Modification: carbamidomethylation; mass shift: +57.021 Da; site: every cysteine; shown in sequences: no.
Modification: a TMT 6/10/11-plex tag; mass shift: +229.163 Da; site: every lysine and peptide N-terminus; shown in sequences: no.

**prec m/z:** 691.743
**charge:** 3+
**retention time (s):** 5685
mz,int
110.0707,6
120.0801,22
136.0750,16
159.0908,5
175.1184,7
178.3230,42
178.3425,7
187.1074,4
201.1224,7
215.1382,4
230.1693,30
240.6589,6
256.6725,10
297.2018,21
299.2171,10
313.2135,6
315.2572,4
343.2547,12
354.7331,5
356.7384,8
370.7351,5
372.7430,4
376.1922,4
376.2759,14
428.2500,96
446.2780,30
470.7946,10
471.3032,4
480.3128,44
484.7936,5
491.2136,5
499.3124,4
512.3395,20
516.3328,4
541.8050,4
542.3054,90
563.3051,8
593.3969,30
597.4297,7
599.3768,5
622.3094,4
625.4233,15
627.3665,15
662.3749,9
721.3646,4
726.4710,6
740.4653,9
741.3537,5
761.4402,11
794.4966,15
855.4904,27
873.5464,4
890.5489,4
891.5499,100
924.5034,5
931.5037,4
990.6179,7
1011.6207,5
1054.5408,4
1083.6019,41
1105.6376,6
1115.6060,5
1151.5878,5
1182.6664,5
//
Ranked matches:
#1 IHLFDIDVPGKITF - confident, 99%
Calculated mass: 2072.2076 Da; Bonds covered: 9 of 13; Protein match: Omega-amidase NIT2 (NIT2, Q9NQR4); Location: 113-126; Protein's organism: Homo sapiens; Neutral mass: 2072.207 Da; Cleavage: one end was not made by the enzyme
Matched peaks:
imm. H: 110.07
imm. F: 120.08
IT internal: 215.14
cleaved tag: 230.17
b2^2+: 240.66
b3^2+: 297.20
a1: 315.26
b1: 343.25
b4^2+: 370.74
b5^2+: 428.25
y6^2+: 446.28
b2: 480.31
b6^2+: 484.79
FDID internal: 491.21
PGK internal: 512.34
b7^2+: 542.31
b3: 593.40
PGKI internal: 625.42
PGKIT internal: 726.47
b4: 740.47
y5: 794.50
b5: 855.49
y6-H2O: 873.55
y6: 891.55
y7: 990.62
b7: 1083.60
y8: 1105.64
b8: 1182.67

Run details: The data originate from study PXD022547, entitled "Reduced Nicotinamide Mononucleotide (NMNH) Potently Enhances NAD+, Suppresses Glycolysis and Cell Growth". The sample analysed here came from Homo sapiens. Experimental condition: material: cultured cells. The peptides come from proteins digested with trypsin. MS instrument: Orbitrap Fusion Lumos | fragmentation: HCD.